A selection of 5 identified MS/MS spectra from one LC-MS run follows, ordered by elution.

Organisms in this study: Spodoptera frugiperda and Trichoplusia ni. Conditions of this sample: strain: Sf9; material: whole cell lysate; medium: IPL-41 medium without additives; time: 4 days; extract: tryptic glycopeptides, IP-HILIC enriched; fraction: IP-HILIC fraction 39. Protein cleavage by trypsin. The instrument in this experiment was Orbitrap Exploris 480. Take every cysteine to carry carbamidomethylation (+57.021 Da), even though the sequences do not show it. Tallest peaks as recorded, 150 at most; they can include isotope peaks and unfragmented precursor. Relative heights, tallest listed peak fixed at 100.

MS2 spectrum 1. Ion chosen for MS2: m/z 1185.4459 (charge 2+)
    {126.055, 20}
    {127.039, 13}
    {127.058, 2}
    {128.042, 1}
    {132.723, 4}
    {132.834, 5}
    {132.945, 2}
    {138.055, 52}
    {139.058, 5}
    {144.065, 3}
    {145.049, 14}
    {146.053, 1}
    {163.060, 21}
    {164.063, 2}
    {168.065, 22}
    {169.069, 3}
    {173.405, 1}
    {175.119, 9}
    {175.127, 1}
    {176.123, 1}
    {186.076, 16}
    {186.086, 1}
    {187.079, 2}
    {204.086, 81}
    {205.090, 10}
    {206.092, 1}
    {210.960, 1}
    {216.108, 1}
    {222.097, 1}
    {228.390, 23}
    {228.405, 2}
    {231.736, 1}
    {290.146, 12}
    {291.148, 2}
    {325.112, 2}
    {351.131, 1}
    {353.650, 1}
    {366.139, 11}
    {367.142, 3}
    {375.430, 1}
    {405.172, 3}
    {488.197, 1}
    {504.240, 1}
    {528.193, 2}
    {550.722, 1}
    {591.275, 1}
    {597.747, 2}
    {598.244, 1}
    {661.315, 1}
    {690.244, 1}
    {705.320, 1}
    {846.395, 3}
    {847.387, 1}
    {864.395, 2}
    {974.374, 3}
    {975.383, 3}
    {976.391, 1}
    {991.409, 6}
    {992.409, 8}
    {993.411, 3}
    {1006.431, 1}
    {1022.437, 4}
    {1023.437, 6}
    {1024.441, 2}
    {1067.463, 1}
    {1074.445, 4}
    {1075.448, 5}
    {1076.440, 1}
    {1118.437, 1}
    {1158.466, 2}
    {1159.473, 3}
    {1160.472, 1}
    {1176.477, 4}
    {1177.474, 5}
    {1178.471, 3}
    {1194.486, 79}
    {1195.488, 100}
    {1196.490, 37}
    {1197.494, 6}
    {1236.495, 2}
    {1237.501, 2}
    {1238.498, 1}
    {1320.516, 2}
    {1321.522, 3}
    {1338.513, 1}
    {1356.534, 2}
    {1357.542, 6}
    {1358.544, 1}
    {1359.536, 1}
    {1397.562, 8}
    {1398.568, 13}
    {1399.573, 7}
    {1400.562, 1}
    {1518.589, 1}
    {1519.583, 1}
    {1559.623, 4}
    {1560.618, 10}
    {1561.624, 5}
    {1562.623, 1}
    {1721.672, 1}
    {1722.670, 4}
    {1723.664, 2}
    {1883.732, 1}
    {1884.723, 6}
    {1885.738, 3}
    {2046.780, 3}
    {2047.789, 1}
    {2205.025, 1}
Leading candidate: GDN[Glycan:HexNAc2Hex6]NSVDDR [high]
Modified residues: an N-glycan of composition HexNAc2Hex6 on N3 | Monoisotopic mass: 2368.8760 Da
Interpreted peaks: 1195.488 is Y1 13C; 204.086 is HexNAc oxonium; 1194.486 is Y1; 138.055 is HexNAc fragment oxonium; 1196.490 is Y1 13C2; 168.065 is HexNAc-2H2O oxonium; 186.076 is HexNAc-H2O oxonium; 290.146 is y_2; 366.139 is HexHexNAc oxonium; 205.090 is HexNAc oxonium 13C; 175.119 is y_1; 1397.562 is Y2; 991.409 is Y0; 1197.494 is Y1 13C3; 139.058 is HexNAc fragment oxonium 13C; 1559.623 is Y3; 169.069 is HexNAc-2H2O oxonium 13C; 367.142 is HexHexNAc oxonium 13C; 144.065 is HexNAc fragment oxonium; 405.172 is y_3; 291.148 is y_2 13C; 597.747 is Y1++; 528.193 is Hex2HexNAc oxonium; 187.079 is HexNAc-H2O oxonium 13C; 1883.732 is Y5; 598.244 is Y1++ 13C; 1721.672 is Y4; 705.320 is y_6; 206.092 is HexNAc oxonium 13C2; 176.123 is y_1 13C

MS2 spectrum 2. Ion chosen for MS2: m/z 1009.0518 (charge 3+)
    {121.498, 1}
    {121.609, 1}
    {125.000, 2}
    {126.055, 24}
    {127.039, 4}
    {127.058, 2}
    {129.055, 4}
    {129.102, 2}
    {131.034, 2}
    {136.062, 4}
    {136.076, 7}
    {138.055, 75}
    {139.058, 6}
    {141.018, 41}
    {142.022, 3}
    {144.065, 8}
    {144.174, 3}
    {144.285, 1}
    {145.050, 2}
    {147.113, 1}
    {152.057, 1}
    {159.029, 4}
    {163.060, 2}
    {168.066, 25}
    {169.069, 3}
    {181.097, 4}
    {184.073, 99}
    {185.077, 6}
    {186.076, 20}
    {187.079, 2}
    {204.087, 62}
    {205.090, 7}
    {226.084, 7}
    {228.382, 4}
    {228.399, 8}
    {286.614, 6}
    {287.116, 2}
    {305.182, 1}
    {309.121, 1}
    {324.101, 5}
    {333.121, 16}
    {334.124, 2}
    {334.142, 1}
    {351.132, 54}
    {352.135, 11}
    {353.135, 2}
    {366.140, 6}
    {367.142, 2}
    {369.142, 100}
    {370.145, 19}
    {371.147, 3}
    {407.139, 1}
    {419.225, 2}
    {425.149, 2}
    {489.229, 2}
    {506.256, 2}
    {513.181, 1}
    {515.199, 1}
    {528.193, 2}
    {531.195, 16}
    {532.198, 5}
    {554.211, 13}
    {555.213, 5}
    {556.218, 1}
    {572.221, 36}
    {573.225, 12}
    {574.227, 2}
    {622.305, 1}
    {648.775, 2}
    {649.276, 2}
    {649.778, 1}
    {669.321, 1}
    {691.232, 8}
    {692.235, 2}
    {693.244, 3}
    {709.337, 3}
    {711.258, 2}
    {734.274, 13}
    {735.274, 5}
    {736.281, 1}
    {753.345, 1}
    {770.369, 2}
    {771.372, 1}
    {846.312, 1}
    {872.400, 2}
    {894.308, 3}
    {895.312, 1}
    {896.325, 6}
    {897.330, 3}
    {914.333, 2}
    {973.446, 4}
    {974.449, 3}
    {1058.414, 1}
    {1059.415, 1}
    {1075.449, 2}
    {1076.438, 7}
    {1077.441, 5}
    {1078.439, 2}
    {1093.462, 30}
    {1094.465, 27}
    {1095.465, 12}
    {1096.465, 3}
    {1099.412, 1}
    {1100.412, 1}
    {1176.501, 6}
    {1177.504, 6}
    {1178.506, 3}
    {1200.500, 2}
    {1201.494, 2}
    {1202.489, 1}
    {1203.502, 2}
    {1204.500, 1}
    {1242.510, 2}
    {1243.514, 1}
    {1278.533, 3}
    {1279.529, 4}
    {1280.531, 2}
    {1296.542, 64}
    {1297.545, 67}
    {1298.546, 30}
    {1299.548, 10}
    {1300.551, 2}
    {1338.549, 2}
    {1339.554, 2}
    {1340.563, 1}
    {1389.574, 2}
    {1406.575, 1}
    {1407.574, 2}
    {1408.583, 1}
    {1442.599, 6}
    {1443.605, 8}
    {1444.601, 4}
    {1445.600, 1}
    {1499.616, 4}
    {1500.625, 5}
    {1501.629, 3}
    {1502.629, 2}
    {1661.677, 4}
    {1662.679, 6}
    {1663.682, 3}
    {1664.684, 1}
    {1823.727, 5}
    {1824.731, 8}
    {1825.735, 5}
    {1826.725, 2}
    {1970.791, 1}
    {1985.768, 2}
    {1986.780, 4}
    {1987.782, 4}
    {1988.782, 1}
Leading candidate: YCTYSN[Glycan:HexNAc4Hex6Fuc1]GTK as its M+1 isotope [high]
Modified residues: an N-glycan of composition HexNAc4Hex6Fuc1 on N6 | Monoisotopic mass: 3023.1470 Da
Interpreted peaks: 138.055 is HexNAc fragment oxonium; 1297.545 is Y1 13C; 1296.542 is Y1; 204.087 is HexNAc oxonium; 1093.462 is Y0; 1298.546 is Y1 13C2; 1094.465 is Y0 13C; 168.066 is HexNAc-2H2O oxonium; 186.076 is HexNAc-H2O oxonium; 1095.465 is Y0 13C2; 1299.548 is Y1 13C3; 1824.731 is Y4 13C; 1443.605 is Y1+Fuc 13C; 144.065 is HexNAc fragment oxonium; 205.090 is HexNAc oxonium 13C; 136.076 is imm Y; 1442.599 is Y1+Fuc; 139.058 is HexNAc fragment oxonium 13C; 366.140 is HexHexNAc oxonium; 1662.679 is Y3 13C; 1825.735 is Y4 13C2; 1500.625 is Y2 13C; 324.101 is b_2; 1823.727 is Y4; 1986.780 is Y5 13C; 1499.616 is Y2; 1661.677 is Y3; 1987.782 is Y5 13C2; 1444.601 is Y1+Fuc 13C2; 1501.629 is Y2 13C2; 1663.682 is Y3 13C2; 169.069 is HexNAc-2H2O oxonium 13C; 1096.465 is Y0 13C3; 425.149 is b_3; 770.369 is y_7; 129.102 is y_1-H2O; 187.079 is HexNAc-H2O oxonium 13C; 419.225 is y_4; 506.256 is y_5; 1826.725 is Y4 13C3; 528.193 is Hex2HexNAc oxonium; 489.229 is y_5-NH3; 1985.768 is Y5; 648.775 is Y1++; 649.276 is Y1++ 13C; 367.142 is HexHexNAc oxonium 13C; 1502.629 is Y2 13C3; 305.182 is y_3; 407.139 is b_3-H2O; 669.321 is y_6; 649.778 is Y1++ 13C2; 846.312 is b_7; 1445.600 is Y1+Fuc 13C3; 147.113 is y_1; 1988.782 is Y5 13C3; 1664.684 is Y3 13C3; 753.345 is y_7-NH3; 771.372 is y_7 13C

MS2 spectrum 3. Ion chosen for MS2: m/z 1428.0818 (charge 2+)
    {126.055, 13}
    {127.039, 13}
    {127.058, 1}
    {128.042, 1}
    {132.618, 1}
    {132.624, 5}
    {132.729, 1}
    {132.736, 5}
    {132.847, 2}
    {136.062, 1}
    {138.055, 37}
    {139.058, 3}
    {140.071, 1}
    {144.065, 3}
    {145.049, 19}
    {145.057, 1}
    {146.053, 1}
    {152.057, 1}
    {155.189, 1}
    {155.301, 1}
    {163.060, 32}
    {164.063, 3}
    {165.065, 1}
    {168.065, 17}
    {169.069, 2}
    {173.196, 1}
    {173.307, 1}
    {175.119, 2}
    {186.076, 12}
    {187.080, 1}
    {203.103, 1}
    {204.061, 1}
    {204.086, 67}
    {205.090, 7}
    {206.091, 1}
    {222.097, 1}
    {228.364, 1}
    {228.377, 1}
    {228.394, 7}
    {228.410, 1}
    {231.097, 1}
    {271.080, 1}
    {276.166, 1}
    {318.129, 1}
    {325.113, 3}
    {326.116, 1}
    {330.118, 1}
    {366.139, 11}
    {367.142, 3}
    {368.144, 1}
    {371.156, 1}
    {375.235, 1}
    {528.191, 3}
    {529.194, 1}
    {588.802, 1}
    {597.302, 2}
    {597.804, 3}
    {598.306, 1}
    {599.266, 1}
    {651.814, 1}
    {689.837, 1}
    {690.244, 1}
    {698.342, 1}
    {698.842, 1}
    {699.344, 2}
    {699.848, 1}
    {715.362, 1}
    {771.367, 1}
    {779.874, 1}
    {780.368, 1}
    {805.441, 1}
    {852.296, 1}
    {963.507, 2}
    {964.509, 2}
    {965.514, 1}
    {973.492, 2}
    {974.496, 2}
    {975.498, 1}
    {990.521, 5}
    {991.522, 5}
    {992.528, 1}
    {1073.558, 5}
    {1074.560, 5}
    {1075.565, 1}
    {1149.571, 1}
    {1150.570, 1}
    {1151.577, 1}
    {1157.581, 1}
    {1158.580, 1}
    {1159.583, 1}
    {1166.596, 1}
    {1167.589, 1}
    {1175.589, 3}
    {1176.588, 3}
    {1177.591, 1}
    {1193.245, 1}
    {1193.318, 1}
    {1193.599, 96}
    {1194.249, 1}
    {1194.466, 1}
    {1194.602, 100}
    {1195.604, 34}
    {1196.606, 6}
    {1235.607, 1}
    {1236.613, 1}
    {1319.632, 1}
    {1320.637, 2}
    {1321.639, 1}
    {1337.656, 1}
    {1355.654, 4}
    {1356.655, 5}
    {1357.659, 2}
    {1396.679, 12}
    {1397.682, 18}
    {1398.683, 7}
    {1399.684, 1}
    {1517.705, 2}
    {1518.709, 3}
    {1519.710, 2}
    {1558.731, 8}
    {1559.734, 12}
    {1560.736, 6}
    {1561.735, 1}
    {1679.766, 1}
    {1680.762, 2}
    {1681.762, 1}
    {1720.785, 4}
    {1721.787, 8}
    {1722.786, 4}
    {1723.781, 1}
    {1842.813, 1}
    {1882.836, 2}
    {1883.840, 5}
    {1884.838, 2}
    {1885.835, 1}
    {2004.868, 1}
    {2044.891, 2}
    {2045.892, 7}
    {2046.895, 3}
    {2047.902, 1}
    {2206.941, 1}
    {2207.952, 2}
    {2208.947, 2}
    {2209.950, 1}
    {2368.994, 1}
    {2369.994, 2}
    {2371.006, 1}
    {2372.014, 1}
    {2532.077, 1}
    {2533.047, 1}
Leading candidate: TESALN[Glycan:HexNAc2Hex9]VTR [high]
Modified residues: an N-glycan of composition HexNAc2Hex9 on N6 | Monoisotopic mass: 2854.1483 Da
Interpreted peaks: 1194.602 is Y1 13C; 1193.599 is Y1; 204.086 is HexNAc oxonium; 138.055 is HexNAc fragment oxonium; 1195.604 is Y1 13C2; 1397.682 is Y2 13C; 168.065 is HexNAc-2H2O oxonium; 186.076 is HexNAc-H2O oxonium; 1559.734 is Y3 13C; 1396.679 is Y2; 366.139 is HexHexNAc oxonium; 1558.731 is Y3; 205.090 is HexNAc oxonium 13C; 1398.683 is Y2 13C2; 1560.736 is Y3 13C2; 1196.606 is Y1 13C3; 990.521 is Y0; 991.522 is Y0 13C; 1720.785 is Y4; 139.058 is HexNAc fragment oxonium 13C; 528.191 is Hex2HexNAc oxonium; 597.804 is Y1++ 13C; 367.142 is HexHexNAc oxonium 13C; 144.065 is HexNAc fragment oxonium; 597.302 is Y1++; 1882.836 is Y5; 175.119 is y_1; 699.344 is Y2++ 13C; 169.069 is HexNAc-2H2O oxonium 13C; 698.842 is Y2++; 231.097 is b_2; 276.166 is y_2; 992.528 is Y0 13C2; 1399.684 is Y2 13C3; 1561.735 is Y3 13C3; 203.103 is a_2; 187.080 is HexNAc-H2O oxonium 13C; 529.194 is Hex2HexNAc oxonium 13C; 699.848 is Y2++ 13C2; 206.091 is HexNAc oxonium 13C2; 598.306 is Y1++ 13C2; 368.144 is HexHexNAc oxonium 13C2

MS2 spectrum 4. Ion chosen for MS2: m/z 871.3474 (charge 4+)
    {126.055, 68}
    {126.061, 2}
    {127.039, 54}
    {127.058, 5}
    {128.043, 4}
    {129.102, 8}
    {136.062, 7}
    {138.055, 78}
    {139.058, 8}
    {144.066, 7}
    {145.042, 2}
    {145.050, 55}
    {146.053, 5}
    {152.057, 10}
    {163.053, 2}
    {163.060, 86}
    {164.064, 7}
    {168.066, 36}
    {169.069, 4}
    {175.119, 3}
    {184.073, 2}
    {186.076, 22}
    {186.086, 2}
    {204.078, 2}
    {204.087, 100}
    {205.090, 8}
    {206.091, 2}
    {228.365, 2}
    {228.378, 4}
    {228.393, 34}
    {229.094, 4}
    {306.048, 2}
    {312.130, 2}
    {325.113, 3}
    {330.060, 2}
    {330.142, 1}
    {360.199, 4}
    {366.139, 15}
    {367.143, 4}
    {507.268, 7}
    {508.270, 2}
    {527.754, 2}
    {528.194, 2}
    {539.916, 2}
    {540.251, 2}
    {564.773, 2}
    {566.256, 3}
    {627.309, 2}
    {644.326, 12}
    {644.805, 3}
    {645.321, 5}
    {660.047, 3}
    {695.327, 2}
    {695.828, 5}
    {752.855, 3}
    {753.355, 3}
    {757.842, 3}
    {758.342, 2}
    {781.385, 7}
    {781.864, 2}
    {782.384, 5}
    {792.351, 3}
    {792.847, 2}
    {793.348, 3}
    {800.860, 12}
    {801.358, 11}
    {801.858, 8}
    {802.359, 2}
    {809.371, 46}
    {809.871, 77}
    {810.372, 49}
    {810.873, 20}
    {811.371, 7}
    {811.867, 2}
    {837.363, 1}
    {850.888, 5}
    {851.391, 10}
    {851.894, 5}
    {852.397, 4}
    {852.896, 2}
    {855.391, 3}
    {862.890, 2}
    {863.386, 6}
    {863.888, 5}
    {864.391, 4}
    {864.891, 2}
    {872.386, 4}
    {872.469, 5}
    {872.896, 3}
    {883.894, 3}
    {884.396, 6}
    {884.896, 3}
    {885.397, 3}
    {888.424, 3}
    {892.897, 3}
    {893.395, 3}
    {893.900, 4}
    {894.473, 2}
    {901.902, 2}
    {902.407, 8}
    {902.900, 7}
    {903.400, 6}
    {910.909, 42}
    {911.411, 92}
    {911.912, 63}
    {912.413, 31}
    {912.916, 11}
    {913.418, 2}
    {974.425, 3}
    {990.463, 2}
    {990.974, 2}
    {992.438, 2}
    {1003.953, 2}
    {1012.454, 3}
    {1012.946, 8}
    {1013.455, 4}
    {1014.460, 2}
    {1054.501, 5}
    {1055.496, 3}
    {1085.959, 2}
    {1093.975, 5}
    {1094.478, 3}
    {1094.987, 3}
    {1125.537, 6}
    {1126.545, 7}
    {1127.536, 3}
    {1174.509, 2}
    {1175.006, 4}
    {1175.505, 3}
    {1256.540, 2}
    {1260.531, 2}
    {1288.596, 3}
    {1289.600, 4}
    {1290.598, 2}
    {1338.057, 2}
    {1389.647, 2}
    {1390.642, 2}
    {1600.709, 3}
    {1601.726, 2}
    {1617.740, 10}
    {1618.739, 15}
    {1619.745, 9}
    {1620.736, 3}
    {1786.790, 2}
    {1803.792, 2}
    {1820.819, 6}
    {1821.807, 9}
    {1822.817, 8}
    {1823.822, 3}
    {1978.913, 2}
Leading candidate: N[Glycan:HexNAc2Hex9]NTYACLHHFANR [high]
Modified residues: an N-glycan of composition HexNAc2Hex9 on N1 | Monoisotopic mass: 3481.3608 Da | Taxon: Spodoptera frugiperda
Interpreted peaks: 204.087 is HexNAc oxonium; 138.055 is HexNAc fragment oxonium; 809.871 is Y0++ 13C; 810.372 is Y0++ 13C2; 809.371 is Y0++; 910.909 is Y1++; 168.066 is HexNAc-2H2O oxonium; 186.076 is HexNAc-H2O oxonium; 810.873 is Y0++ 13C3; 1618.739 is Y0 13C; 366.139 is HexHexNAc oxonium; 644.326 is y_5; 1617.740 is Y0; 1821.807 is Y1 13C; 1619.745 is Y0 13C2; 139.058 is HexNAc fragment oxonium 13C; 205.090 is HexNAc oxonium 13C; 1822.817 is Y1 13C2; 507.268 is y_4; 144.066 is HexNAc fragment oxonium; 781.385 is y_6; 1126.545 is y_9 13C; 1125.537 is y_9; 1820.819 is Y1; 1054.501 is y_8; 782.384 is y_6 13C; 229.094 is b_2; 367.143 is HexHexNAc oxonium 13C; 169.069 is HexNAc-2H2O oxonium 13C; 1175.006 is Y4++ 13C; 1289.600 is y_10 13C; 360.199 is y_3; 1288.596 is y_10; 1055.496 is y_8 13C; 175.119 is y_1; 1175.505 is Y4++ 13C2; 1620.736 is Y0 13C3; 1823.822 is Y1 13C3; 1012.454 is Y2++; 644.805 is y_10++; 1290.598 is y_10 13C2; 894.473 is y_7; 1390.642 is y_11 13C; 695.327 is y_11++; 508.270 is y_4 13C; 527.754 is y_8++; 1174.509 is Y4++; 539.916 is Y0+++; 1389.647 is y_11; 528.194 is Hex2HexNAc oxonium; 540.251 is Y0+++ 13C; 312.130 is b_3-H2O; 837.363 is b_7; 330.142 is b_3

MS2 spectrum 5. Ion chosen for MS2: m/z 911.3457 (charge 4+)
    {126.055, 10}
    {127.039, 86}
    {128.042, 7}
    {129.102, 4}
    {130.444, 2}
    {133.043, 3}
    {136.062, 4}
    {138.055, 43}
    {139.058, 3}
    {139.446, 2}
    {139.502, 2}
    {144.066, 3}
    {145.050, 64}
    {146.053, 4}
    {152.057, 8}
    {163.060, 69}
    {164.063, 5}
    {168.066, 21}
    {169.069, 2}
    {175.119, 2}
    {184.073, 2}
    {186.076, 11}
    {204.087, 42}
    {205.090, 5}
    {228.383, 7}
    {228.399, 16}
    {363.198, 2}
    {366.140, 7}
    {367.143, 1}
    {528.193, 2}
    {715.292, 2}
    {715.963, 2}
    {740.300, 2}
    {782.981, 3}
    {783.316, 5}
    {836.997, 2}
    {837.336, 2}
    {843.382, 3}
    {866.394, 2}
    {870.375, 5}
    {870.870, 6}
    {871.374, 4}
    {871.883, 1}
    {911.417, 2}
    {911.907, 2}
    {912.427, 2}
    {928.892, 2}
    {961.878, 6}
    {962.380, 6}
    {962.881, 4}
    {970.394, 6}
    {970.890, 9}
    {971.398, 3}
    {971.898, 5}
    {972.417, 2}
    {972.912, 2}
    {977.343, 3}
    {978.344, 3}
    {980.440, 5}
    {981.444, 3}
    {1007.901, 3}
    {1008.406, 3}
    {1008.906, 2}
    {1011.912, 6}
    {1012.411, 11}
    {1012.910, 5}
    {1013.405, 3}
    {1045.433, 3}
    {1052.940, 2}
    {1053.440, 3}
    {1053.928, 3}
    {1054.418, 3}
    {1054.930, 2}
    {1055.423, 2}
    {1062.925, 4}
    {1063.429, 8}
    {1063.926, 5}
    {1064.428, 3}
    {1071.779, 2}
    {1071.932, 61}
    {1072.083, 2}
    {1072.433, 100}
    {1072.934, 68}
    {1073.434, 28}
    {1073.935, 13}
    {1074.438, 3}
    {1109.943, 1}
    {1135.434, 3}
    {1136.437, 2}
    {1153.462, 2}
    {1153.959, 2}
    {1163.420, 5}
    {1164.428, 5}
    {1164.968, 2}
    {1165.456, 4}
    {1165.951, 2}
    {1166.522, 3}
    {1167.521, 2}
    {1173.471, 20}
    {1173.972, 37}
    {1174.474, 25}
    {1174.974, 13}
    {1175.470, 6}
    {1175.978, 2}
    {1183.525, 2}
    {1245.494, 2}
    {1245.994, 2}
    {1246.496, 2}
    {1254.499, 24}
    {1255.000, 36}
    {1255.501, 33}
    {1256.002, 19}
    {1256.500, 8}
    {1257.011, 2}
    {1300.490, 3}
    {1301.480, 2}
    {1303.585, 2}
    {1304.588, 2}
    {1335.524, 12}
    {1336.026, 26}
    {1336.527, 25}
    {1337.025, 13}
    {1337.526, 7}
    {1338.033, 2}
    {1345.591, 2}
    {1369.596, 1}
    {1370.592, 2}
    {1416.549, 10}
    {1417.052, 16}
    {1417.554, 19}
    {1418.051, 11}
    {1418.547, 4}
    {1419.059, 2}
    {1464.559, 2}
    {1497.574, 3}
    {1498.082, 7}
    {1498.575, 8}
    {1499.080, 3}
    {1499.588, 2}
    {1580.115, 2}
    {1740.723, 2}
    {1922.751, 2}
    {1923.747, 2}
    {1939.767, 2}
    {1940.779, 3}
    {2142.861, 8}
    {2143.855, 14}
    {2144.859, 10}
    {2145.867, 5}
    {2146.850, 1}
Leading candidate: GACDGSYEHWHYN[Glycan:HexNAc2Hex8]STR [high]
Modified residues: an N-glycan of composition HexNAc2Hex8 on N13 | Monoisotopic mass: 3641.3517 Da
Interpreted peaks: 1072.433 is Y1++ 13C; 1072.934 is Y1++ 13C2; 1071.932 is Y1++; 138.055 is HexNAc fragment oxonium; 204.087 is HexNAc oxonium; 1173.972 is Y2++ 13C; 1255.000 is Y3++ 13C; 1255.501 is Y3++ 13C2; 1073.434 is Y1++ 13C3; 1336.026 is Y4++ 13C; 1336.527 is Y4++ 13C2; 1174.474 is Y2++ 13C2; 1254.499 is Y3++; 168.066 is HexNAc-2H2O oxonium; 1173.471 is Y2++; 1256.002 is Y3++ 13C3; 1417.554 is Y5++ 13C2; 1417.052 is Y5++ 13C; 2143.855 is Y1 13C; 1174.974 is Y2++ 13C3; 1337.025 is Y4++ 13C3; 1335.524 is Y4++; 186.076 is HexNAc-H2O oxonium; 1418.051 is Y5++ 13C3; 2144.859 is Y1 13C2; 1416.549 is Y5++; 970.890 is Y0++ 13C; 2142.861 is Y1; 366.140 is HexHexNAc oxonium; 970.394 is Y0++; 2145.867 is Y1 13C3; 971.898 is Y0++ 13C3; 1164.428 is b_10 13C; 1163.420 is b_10; 205.090 is HexNAc oxonium 13C; 1300.490 is b_11; 1940.779 is Y0 13C; 133.043 is imm C(cam); 971.398 is Y0++ 13C2; 139.058 is HexNAc fragment oxonium 13C; 144.066 is HexNAc fragment oxonium; 977.343 is b_9; 978.344 is b_9 13C; 1939.767 is Y0; 175.119 is y_1; 169.069 is HexNAc-2H2O oxonium 13C; 528.193 is Hex2HexNAc oxonium; 363.198 is y_3; 367.143 is HexHexNAc oxonium 13C